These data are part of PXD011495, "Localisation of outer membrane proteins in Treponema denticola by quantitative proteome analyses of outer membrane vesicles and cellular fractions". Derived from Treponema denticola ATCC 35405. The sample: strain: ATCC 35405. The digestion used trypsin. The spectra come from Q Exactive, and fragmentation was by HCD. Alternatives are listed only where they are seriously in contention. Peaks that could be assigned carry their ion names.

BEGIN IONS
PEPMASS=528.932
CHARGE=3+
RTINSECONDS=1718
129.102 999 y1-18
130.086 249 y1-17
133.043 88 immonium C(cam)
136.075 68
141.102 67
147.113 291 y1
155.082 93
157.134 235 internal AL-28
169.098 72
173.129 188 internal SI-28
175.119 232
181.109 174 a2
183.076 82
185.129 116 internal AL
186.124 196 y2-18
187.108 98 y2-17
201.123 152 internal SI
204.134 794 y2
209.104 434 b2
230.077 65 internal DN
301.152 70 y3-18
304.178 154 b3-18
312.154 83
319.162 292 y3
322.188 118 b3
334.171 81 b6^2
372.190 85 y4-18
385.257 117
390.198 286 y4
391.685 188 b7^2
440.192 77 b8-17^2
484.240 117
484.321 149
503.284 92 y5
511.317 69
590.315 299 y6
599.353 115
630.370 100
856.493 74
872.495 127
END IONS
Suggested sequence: HALKGC(cam)DNVSIADGK
Estimated probability: 99%
Mods: carbamidomethylation on C6
Monoisotopic mass: 1583.7726 Da
Intensity explained: 79%
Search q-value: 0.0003
Protein match: Lipoprotein (TDE_0626, Q73Q18)
Taxon: Treponema denticola
Neutral mass: 1583.774 Da